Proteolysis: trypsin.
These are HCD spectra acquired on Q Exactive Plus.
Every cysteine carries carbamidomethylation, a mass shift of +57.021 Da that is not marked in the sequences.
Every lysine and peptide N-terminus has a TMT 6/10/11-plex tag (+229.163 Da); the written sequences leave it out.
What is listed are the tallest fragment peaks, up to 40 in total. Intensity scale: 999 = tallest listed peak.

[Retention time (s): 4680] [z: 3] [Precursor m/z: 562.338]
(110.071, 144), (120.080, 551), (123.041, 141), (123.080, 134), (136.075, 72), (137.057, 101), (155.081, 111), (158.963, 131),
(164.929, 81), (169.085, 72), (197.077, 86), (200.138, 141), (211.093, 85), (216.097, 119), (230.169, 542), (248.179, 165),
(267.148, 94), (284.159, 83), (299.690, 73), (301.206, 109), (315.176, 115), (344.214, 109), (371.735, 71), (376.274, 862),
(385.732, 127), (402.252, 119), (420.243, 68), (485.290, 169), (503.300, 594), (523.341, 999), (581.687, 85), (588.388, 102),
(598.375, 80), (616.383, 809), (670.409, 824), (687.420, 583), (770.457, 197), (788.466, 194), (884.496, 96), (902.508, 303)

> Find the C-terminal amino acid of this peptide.
Residue: lysine (K).

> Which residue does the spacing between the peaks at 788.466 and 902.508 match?
For a gap of 114.042, the match is asparagine (N), with residue mass 114.043.

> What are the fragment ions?
376.274 y1 +K | 523.341 y2 +F | 670.409 y3 +F | 301.206 b1 +A | 402.252 b2 +T | 503.300 b3 +T | 616.383 b4 +L | 687.420 b5 +A | 788.466 b6 +T | 902.508 b7 +N | 485.290 b3-H2O | 598.375 b4-H2O | 770.457 b6-H2O | 884.496 b7-H2O | 588.388 a4 | 216.097 int. TN | 120.080 imm F | 230.169 intact tag

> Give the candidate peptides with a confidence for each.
{"ATTLATNIFFK": "99%"}

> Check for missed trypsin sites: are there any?
There are none.